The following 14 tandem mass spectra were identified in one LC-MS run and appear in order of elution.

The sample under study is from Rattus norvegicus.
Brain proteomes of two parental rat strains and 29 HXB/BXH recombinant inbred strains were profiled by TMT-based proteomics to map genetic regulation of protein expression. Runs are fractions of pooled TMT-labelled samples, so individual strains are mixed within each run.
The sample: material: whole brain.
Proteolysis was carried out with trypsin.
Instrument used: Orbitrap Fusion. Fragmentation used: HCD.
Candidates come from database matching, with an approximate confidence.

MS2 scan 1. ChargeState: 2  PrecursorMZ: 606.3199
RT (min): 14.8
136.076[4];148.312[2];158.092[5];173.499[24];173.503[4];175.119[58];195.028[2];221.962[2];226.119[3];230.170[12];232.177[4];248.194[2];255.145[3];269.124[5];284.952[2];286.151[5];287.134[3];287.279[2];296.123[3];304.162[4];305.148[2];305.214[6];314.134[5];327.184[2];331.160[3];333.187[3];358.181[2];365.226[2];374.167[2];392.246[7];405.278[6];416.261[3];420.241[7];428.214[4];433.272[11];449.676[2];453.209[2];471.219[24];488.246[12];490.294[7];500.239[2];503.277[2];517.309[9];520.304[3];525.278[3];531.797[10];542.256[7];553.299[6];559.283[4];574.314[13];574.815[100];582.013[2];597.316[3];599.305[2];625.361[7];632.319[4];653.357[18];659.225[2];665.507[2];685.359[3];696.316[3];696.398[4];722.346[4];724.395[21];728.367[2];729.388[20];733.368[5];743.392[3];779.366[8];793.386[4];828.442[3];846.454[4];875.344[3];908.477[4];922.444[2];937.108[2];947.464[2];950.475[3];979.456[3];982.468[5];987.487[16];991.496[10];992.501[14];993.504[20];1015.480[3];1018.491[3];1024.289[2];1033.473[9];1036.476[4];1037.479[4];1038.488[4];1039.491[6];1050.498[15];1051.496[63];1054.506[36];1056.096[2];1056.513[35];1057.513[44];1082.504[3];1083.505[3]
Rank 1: (+304.21)-QGYAPSER (high)
PTMs: a TMTpro tag on the N-terminus | Molecular formula: C46[13C]7H83N13[15N]2O17 | Precursor error: -1.2 ppm | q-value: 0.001 | Residues whose order the peaks leave open: P5-S6
Labelled peaks:
Y immonium	136.08
y1-17	158.09
y1	175.12
y2-18	286.15
y2-17	287.13
PSE-18 internal	296.12
y2	304.16
whole tag	305.21
PSE internal	314.13
y3-17	374.17
a1	405.28
b1	433.27
y4-17	471.22
y4	488.25
b2	490.29
y5-17	542.26
y5	559.28
precursor-18^2	597.32
a3	625.36
b3	653.36
a4	696.40
y6	722.35
b4	724.40
y7	779.37
b6	908.48

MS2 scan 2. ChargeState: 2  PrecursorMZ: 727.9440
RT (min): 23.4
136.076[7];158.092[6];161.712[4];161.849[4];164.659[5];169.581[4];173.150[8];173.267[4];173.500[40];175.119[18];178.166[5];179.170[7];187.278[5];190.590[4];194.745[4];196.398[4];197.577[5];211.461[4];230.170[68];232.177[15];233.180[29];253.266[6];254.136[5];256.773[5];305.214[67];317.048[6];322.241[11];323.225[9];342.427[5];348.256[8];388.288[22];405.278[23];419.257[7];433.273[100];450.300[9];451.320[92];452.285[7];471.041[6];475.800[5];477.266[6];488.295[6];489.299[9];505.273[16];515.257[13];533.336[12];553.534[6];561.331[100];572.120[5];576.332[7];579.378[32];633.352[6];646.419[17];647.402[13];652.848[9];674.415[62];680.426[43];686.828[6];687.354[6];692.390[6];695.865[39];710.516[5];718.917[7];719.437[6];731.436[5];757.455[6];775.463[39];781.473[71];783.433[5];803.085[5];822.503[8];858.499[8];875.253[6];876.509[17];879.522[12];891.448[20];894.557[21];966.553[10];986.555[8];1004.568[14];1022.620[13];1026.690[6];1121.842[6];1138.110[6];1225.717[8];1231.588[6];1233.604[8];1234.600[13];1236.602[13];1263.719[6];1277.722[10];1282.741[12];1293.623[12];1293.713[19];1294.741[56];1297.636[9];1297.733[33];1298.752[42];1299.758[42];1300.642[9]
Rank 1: (+304.21)-QQITTQK(+304.21) (high)
PTMs: a TMTpro tag on the N-terminus and a TMTpro tag on K7 | Molecular formula: C51[13C]14H113N13[15N]4O19 | Precursor error: -1.0 ppm | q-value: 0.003 | Residues whose order the peaks leave open: none
Labelled peaks:
whole tag	305.21
a1	405.28
b1	433.27
y1	451.32
a2	533.34
b2	561.33
y2	579.38
a3	646.42
b3	674.42
y3	680.43
precursor-17^2	719.44
b4-18	757.46
b4	775.46
y4	781.47
b5-18	858.50
b5	876.51
y5	894.56
b6-18	986.56
b6	1004.57
y6	1022.62

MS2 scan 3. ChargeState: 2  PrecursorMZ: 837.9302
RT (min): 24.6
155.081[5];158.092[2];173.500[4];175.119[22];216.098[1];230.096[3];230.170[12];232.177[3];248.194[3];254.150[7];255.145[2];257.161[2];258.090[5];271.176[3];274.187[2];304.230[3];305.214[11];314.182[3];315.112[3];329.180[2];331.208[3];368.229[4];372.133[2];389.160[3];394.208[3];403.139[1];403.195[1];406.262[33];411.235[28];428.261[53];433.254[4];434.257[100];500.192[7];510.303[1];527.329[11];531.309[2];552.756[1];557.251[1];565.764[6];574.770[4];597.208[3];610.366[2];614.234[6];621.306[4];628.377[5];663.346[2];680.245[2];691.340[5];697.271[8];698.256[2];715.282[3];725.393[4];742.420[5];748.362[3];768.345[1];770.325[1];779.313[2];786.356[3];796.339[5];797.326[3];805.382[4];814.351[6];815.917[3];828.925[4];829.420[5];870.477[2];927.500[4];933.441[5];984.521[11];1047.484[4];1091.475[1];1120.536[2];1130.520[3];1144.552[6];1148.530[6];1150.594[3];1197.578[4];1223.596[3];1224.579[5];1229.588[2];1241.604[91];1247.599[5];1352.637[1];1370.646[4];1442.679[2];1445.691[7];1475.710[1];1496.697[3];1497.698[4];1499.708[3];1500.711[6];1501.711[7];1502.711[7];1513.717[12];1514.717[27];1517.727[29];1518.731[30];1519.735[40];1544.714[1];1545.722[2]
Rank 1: (+304.21)-EPC(+57.02)GGQNTVPGVR (high)
PTMs: a TMTpro tag on the N-terminus and carbamidomethylation on C3 | Molecular formula: C63[13C]7H116N20[15N]2O23S | Precursor error: -1.3 ppm | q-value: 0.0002 | Residues whose order the peaks leave open: none
Labelled peaks:
PG internal	155.08
y1-17	158.09
y1	175.12
NT internal	216.10
PC(+57.02)-28 internal	230.10
VPG internal	254.15
y2-17	257.16
PC(+57.02) internal	258.09
y2	274.19
whole tag	305.21
y3-17	314.18
PC(+57.02)G internal	315.11
y3	331.21
PC(+57.02)GG internal	372.13
C(+57.02)GGQ internal	403.14
a1	406.26
y4-17	411.24
y4	428.26
b1	434.26
PC(+57.02)GGQ internal	500.19
y5-17	510.30
y5	527.33
b2	531.31
y6-18	610.37
PC(+57.02)GGQN internal	614.23
y12^2	621.31
y6	628.38
a3	663.35
b3	691.34
y7-17	725.39
y7	742.42
b4	748.36
b5	805.38
precursor-18^2	828.93
precursor-17^2	829.42
y8	870.48
y9	927.50
b6	933.44
y10	984.52
b7	1047.48
a8	1120.54
b8-18	1130.52
y11	1144.55
b8	1148.53
y12-18	1223.60
y12-17	1224.58
b9-18	1229.59
y12	1241.60
b9	1247.60

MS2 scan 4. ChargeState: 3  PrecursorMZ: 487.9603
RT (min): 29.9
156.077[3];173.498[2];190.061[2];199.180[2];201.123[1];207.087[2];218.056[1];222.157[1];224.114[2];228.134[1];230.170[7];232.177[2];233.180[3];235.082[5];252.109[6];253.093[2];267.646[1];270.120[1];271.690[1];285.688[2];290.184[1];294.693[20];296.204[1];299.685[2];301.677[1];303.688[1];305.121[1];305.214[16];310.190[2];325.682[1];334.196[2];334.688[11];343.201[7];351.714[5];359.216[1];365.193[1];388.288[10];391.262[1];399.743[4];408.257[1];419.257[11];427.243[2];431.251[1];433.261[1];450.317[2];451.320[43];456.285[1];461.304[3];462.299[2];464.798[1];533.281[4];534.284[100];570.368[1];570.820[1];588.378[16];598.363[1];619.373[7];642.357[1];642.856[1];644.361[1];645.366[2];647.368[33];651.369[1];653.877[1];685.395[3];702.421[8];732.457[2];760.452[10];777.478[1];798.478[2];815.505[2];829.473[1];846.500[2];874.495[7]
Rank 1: (+304.21)-NDILNHK(+304.21) (high)
PTMs: a TMTpro tag on the N-terminus and a TMTpro tag on K7 | Molecular formula: C52[13C]14H110N14[15N]4O18 | Precursor error: -0.4 ppm | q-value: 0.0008 | Residues whose order the peaks leave open: none
Labelled peaks:
NH-28 internal	224.11
LN internal	228.13
NH internal	252.11
y2^2	294.69
whole tag	305.21
y3-17^2	343.20
y3^2	351.71
LNH internal	365.19
a1	391.26
y4-17^2	399.74
y4^2	408.26
b1	419.26
y1	451.32
y5-17^2	456.29
y5^2	464.80
b2	534.28
y2-18	570.37
y2	588.38
a3	619.37
b3	647.37
y3-17	685.40
y3	702.42
a4	732.46
b4	760.45
y4-17	798.48
y4	815.51
a5	846.50
b5	874.50

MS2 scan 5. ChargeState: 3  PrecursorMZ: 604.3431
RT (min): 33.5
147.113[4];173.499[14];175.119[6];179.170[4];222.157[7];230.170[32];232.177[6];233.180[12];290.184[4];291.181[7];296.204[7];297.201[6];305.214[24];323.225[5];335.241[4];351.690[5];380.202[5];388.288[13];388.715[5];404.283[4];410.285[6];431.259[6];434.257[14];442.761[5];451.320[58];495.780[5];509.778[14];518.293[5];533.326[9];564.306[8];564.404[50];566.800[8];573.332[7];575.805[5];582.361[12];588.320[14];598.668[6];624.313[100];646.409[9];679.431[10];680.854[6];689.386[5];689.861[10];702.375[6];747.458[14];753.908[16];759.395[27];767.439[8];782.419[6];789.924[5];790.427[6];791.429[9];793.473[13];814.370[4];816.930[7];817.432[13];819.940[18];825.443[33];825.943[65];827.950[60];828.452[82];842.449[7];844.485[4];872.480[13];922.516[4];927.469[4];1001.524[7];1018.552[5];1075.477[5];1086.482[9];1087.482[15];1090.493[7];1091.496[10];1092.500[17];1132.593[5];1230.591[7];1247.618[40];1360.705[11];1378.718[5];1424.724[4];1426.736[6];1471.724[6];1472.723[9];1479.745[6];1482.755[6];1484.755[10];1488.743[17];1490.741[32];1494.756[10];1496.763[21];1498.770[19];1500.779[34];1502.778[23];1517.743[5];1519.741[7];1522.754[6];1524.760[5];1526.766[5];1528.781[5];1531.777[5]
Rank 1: (+304.21)-EREGLENDLK(+304.21) (high)
PTMs: a TMTpro tag on the N-terminus and a TMTpro tag on K10 | Molecular formula: C65[13C]14H133N17[15N]4O26 | Precursor error: -0.4 ppm | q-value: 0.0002 | Residues whose order the peaks leave open: R2-G4
Labelled peaks:
whole tag	305.21
b3-17^2	351.69
b4-17^2	380.20
b4^2	388.72
b1	434.26
y1	451.32
b6^2	509.78
y2	564.40
b7^2	566.80
b2-17	573.33
precursor-17^3	598.67
b8^2	624.31
y3	679.43
b9^2	680.85
y9^2	689.39
b3-17	702.38
b4-17	759.40
y4	793.47
b5-17	872.48
y5	922.52
b6-17	1001.52
b6	1018.55
b7	1132.59
b8-17	1230.59
b8	1247.62
b9	1360.71

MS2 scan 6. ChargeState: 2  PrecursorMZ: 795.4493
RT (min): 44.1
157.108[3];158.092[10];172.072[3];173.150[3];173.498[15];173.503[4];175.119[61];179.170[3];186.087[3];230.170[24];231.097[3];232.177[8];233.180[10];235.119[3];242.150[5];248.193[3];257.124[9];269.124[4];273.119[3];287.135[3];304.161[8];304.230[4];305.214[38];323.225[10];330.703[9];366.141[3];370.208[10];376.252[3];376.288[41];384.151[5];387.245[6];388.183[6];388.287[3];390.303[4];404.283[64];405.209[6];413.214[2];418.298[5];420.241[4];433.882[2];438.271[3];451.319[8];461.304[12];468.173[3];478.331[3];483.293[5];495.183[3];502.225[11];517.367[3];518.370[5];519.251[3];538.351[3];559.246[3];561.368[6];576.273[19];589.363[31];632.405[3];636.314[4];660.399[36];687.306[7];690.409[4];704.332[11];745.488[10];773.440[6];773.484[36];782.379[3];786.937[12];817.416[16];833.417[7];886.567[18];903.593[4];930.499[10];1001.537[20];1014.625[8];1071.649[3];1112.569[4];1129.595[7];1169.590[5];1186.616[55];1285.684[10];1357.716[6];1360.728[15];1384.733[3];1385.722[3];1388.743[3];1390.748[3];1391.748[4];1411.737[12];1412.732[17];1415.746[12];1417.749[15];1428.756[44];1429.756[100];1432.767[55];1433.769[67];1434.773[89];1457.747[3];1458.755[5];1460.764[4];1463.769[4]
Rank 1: (+304.21)-VGQALLQGNTER (high)
PTMs: a TMTpro tag on the N-terminus | Molecular formula: C61[13C]7H117N19[15N]2O22 | Precursor error: -1.1 ppm | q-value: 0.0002 | Residues whose order the peaks leave open: none
Labelled peaks:
y1-18	157.11
y1-17	158.09
GN internal	172.07
y1	175.12
GQ internal	186.09
TE internal	231.10
LQ internal	242.15
GQA internal	257.12
GNT internal	273.12
y2-17	287.14
y2	304.16
whole tag	305.21
GQAL internal	370.21
a1	376.29
y3-17	388.18
b1	404.28
y3	405.21
LQGN internal	413.21
b2	461.30
y4-17	502.23
y4	519.25
y5-17	559.25
a3	561.37
y5	576.27
b3	589.36
a4	632.41
b4	660.40
y6-17	687.31
y6	704.33
a5	745.49
b5	773.48
precursor-17^2	786.94
y7	817.42
b6	886.57
y8	930.50
y9	1001.54
b7	1014.63
b8	1071.65
y10-17	1112.57
y10	1129.60
y11-17	1169.59
y11	1186.62

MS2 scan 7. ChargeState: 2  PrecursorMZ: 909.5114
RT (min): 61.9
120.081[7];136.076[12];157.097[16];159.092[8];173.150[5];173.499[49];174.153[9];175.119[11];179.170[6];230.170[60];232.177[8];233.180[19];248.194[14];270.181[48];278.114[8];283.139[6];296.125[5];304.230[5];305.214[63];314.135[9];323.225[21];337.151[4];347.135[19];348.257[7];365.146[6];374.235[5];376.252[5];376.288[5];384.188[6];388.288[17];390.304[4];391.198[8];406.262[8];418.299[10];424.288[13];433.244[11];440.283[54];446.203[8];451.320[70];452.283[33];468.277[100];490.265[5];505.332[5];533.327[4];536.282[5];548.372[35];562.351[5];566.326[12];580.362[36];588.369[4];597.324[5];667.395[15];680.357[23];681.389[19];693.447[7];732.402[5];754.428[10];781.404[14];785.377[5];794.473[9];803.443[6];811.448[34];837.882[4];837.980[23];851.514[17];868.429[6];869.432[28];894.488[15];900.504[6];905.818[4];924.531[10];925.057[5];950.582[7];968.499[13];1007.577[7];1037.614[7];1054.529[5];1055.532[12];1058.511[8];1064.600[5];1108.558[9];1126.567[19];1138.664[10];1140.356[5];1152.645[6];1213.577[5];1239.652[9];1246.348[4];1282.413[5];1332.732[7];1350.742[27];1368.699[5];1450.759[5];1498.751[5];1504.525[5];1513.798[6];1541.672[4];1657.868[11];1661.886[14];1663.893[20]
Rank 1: (+304.21)-YPDTLLGSSEK(+304.21) (high)
PTMs: a TMTpro tag on the N-terminus and a TMTpro tag on K11 | Molecular formula: C69[13C]14H134N14[15N]4O26 | Precursor error: +0.8 ppm | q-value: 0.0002 | Residues whose order the peaks leave open: P2-D3
Labelled peaks:
Y immonium	136.08
PDT-18 internal	296.13
whole tag	305.21
PDT internal	314.14
a1	440.28
y1	451.32
b1	468.28
y2-18	562.35
y2	580.36
PDTLLG internal	597.32
y3	667.40
b3	680.36
y4	754.43
b4	781.40
y5	811.45
b5	894.49
precursor-18^2	900.50
y6	924.53
b6	1007.58
y7	1037.61
b7	1064.60
y8	1138.66
y10-18	1332.73
y10	1350.74
Likely also present: (+304.21)-FNTSDVSAIEK(+304.21), 2+, precursor 910.01. Ions: b2 566.33, y3 693.45, y5 851.51, b5 869.43, y6 950.58, b6 968.50, b7 1055.53, b8 1126.57, y8 1152.65, b9 1239.65, b10 1368.70

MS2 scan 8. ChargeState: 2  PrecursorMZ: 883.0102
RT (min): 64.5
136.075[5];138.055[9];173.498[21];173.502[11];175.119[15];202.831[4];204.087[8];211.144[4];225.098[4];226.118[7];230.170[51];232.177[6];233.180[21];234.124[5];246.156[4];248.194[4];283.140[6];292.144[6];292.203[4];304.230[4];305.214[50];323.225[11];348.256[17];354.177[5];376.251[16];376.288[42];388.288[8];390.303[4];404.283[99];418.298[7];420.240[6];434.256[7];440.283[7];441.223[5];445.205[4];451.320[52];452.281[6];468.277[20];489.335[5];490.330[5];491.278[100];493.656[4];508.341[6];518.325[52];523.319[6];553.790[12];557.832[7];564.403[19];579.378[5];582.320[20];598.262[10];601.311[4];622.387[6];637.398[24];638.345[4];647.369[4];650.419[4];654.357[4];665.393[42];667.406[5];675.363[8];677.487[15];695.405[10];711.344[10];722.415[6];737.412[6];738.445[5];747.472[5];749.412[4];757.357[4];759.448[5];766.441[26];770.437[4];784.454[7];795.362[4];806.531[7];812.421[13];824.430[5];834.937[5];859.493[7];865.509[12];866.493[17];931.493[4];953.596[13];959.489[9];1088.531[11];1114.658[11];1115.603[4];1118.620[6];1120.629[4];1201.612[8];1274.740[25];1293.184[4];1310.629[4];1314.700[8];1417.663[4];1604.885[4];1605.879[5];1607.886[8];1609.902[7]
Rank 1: (+304.21)-ADPSHFELLK(+304.21) (high)
PTMs: a TMTpro tag on the N-terminus and a TMTpro tag on K10 | Molecular formula: C69[13C]14H131N15[15N]4O22 | Precursor error: -0.5 ppm | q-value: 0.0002 | Residues whose order the peaks leave open: P3-S4
Labelled peaks:
whole tag	305.21
a1	348.26
b1	376.25
y1	451.32
b2	491.28
y2	564.40
PSHFE internal	598.26
b8^2	601.31
a4	647.37
b4	675.36
y3	677.49
PSHFEL internal	711.34
y4	806.53
b5	812.42
a6	931.49
y5	953.60
b6	959.49
b7	1088.53
b8	1201.61
y8	1274.74
b9	1314.70

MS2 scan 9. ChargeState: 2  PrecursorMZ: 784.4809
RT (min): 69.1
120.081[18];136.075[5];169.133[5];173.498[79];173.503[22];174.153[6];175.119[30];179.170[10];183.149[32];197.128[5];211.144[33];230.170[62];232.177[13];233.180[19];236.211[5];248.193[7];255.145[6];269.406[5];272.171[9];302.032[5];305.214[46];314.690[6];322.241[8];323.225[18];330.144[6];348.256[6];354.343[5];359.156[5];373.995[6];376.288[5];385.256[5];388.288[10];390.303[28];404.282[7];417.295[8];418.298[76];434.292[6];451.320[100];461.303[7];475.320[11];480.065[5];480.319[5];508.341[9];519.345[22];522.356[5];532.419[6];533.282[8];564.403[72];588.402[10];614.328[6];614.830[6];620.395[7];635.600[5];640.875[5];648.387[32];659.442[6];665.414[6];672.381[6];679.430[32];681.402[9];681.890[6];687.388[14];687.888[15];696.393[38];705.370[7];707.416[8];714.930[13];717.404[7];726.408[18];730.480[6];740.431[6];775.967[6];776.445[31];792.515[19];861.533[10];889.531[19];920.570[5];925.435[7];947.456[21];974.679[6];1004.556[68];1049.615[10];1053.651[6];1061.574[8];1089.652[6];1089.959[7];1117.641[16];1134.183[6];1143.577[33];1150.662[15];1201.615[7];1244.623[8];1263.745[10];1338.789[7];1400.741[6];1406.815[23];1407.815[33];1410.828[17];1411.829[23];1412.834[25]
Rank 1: (+304.21)-LTEQLDLK(+304.21) (high)
PTMs: a TMTpro tag on the N-terminus and a TMTpro tag on K8 | Molecular formula: C58[13C]14H124N12[15N]4O21 | Precursor error: -0.4 ppm | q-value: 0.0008 | Residues whose order the peaks leave open: none
Labelled peaks:
whole tag	305.21
TEQ internal	359.16
a1	390.30
b1	418.30
y1-17	434.29
y1	451.32
b2	519.35
y2	564.40
a3	620.40
b3	648.39
y3	679.43
precursor-17^2	775.97
b4	776.45
y4	792.52
a5	861.53
b5	889.53
y5	920.57
b6	1004.56
y6	1049.62
a7	1089.65
b7	1117.64
y7	1150.66

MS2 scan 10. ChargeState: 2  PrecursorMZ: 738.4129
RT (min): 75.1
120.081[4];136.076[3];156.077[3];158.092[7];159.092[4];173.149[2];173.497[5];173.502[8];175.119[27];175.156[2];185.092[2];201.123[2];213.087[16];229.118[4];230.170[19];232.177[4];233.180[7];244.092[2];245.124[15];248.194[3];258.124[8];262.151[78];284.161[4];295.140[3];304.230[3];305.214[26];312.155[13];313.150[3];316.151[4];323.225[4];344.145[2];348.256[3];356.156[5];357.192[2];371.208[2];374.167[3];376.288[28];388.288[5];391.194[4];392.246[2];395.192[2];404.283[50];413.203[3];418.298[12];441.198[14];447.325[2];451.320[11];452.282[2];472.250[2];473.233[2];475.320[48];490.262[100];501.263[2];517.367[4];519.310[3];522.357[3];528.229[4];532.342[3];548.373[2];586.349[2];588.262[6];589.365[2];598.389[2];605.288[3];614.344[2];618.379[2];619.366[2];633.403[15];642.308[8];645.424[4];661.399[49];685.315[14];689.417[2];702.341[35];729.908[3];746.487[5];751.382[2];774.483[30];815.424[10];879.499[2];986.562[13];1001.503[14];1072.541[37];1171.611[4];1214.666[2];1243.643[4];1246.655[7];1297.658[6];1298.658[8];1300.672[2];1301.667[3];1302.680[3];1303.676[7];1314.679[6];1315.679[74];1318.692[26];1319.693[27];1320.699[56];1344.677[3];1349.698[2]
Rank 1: (+304.21)-VAWIPDVESR (high)
PTMs: a TMTpro tag on the N-terminus | Molecular formula: C61[13C]7H107N15[15N]2O19 | Precursor error: +0.5 ppm | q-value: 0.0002 | Residues whose order the peaks leave open: none
Labelled peaks:
y1-17	158.09
W immonium	159.09
y1	175.12
PD-28 internal	185.09
VE-28 internal	201.12
PD internal	213.09
VE internal	229.12
y2-17	245.12
AW internal	258.12
y2	262.15
whole tag	305.21
PDV internal	312.16
VES internal	316.15
DVE internal	344.15
AWI internal	371.21
y3-17	374.17
a1	376.29
y3	391.19
b1	404.28
PDVE internal	441.20
a2	447.33
y4-18	472.25
y4-17	473.23
b2	475.32
y4	490.26
PDVES internal	528.23
y5-17	588.26
y5	605.29
a3	633.40
b3	661.40
y6-17	685.32
y6	702.34
a4	746.49
b4	774.48
y7	815.42
b6	986.56
y8	1001.50
y9	1072.54
b8	1214.67

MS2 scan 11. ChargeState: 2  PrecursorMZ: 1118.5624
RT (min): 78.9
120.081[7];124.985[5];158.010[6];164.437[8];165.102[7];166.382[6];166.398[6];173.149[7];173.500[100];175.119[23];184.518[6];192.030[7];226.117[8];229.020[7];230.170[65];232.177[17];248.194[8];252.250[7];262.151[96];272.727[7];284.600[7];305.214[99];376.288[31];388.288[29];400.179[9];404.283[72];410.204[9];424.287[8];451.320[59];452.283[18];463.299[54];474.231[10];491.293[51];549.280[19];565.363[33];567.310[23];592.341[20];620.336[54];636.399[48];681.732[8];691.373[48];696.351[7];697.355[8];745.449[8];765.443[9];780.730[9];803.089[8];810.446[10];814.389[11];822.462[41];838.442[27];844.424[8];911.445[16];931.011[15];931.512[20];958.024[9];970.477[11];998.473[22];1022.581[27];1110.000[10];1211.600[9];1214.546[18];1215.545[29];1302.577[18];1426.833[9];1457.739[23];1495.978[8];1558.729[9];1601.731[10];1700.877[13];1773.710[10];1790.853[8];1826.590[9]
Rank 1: (+304.21)-WEAFC(+57.02)TDSLGEANK(+304.21) (high)
PTMs: a TMTpro tag on the N-terminus, carbamidomethylation on C5 and a TMTpro tag on K14 | Molecular formula: C86[13C]14H152N20[15N]4O31S | Precursor error: -1.1 ppm | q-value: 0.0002 | Residues whose order the peaks leave open: T6-D7, S8-L9
Labelled peaks:
F immonium	120.08
whole tag	305.21
y1	451.32
a1	463.30
b1	491.29
y2	565.36
a2	592.34
b2	620.34
y3	636.40
b3	691.37
y4	765.44
a4	810.45
y5	822.46
b4	838.44
a5	970.48
b5	998.47
y7	1022.58
b7	1214.55

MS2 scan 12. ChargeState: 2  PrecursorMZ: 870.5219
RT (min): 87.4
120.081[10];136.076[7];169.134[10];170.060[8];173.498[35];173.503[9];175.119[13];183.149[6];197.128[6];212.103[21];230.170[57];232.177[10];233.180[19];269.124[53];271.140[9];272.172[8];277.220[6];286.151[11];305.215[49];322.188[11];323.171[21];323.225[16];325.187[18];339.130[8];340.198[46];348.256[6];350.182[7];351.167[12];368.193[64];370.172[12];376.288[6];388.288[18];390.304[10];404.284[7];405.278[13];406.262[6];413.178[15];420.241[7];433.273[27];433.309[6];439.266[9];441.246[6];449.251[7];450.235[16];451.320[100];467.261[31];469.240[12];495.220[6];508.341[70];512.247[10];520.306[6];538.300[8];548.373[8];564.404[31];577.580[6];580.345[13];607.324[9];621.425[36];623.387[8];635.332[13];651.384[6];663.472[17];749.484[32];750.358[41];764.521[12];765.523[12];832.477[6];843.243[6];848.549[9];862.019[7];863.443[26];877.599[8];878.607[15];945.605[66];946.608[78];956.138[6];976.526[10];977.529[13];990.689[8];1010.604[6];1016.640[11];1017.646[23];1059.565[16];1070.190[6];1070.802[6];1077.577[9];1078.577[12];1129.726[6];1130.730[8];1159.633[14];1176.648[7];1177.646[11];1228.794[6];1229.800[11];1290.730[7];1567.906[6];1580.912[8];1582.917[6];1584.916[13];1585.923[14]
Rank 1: (+304.21)-QSDDILTVLK(+304.21) (high)
PTMs: a TMTpro tag on the N-terminus and a TMTpro tag on K10 | Molecular formula: C65[13C]14H136N14[15N]4O24 | Precursor error: -1.9 ppm | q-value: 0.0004 | Residues whose order the peaks leave open: none
Labelled peaks:
whole tag	305.22
a1	405.28
b1	433.27
y1-18	433.31
y1	451.32
b2	520.31
y2	564.40
b3	635.33
y3	663.47
b4	750.36
y4	764.52
b5	863.44
y5	877.60
b6	976.53
y6	990.69
b7-18	1059.57
b7	1077.58
b8	1176.65

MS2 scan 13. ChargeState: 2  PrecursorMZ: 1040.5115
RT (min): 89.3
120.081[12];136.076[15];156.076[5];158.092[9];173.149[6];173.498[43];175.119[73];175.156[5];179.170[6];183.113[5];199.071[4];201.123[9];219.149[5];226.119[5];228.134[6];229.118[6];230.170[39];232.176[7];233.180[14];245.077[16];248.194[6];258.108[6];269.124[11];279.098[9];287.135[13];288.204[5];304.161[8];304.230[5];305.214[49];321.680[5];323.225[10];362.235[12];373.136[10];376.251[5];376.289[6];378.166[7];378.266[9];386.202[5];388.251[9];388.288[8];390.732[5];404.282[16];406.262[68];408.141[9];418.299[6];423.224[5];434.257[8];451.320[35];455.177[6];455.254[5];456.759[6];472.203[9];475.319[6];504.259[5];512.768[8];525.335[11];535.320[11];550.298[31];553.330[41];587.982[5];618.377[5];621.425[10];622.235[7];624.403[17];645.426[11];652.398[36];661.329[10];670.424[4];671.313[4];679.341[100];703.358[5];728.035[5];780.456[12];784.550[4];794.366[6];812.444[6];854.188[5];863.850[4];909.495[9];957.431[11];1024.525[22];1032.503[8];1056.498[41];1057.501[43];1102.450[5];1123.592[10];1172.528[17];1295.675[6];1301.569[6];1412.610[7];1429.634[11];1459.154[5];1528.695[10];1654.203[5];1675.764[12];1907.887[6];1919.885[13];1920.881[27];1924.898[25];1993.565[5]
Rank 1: (+304.21)-TFVQEDVYDEFVER (high)
PTMs: a TMTpro tag on the N-terminus | Molecular formula: C88[13C]7H139N19[15N]2O31 | Precursor error: -1.8 ppm | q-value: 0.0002 | Residues whose order the peaks leave open: F11-V12
Labelled peaks:
F immonium	120.08
Y immonium	136.08
y1-17	158.09
y1	175.12
VE-28 internal	201.12
VQ internal	228.13
VE internal	229.12
ED internal	245.08
QE internal	258.11
YD internal	279.10
y2-17	287.14
y2	304.16
whole tag	305.21
QED internal	373.14
DVY internal	378.17
a1	378.27
y3-17	386.20
b1	406.26
YDE internal	408.14
VQED internal	472.20
a2	525.34
b2-18	535.32
y4	550.30
b2	553.33
a3	624.40
b3	652.40
y5-18	661.33
y5	679.34
b4	780.46
y6	794.37
b5	909.50
y7	957.43
b6	1024.53
y8	1056.50
y8 M+1	1057.50
b7	1123.59

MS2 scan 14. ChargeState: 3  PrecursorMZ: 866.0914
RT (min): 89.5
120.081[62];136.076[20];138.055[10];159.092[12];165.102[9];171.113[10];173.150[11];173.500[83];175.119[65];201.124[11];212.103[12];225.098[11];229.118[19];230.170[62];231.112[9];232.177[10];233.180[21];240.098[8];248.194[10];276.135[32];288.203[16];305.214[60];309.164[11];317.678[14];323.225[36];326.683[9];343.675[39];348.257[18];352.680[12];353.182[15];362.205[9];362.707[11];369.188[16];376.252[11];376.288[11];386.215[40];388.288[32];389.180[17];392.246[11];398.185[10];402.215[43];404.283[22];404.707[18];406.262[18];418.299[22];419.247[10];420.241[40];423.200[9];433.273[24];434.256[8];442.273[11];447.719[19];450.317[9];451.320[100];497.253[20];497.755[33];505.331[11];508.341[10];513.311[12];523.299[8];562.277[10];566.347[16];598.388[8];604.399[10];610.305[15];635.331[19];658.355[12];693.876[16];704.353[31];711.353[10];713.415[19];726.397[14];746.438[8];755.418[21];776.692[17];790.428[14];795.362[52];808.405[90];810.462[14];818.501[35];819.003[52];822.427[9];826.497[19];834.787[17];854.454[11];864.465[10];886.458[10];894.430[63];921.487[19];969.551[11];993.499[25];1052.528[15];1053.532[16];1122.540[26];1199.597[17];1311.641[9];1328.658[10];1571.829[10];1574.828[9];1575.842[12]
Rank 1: (+304.21)-DNTC(+57.02)VVEFQFMLPTSHPNR (high)
PTMs: a TMTpro tag on the N-terminus and carbamidomethylation on C4 | Molecular formula: C107[13C]7H175N29[15N]2O34S2 | Precursor error: -0.4 ppm | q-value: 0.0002 | Residues whose order the peaks leave open: N2-T3, F8-Q9, S15-H16, P17-N18
Labelled peaks:
F immonium	120.08
y1	175.12
whole tag	305.21
y3-17	369.19
y3	386.22
a1	392.25
y7^2	404.71
b1	420.24
FQF internal	423.20
y5	610.31
b3	635.33
y6	711.35
b4	795.36
y7	808.41
b5	894.43
y8	921.49
b6	993.50
y9	1052.53
y9 M+1	1053.53
b7	1122.54
y10	1199.60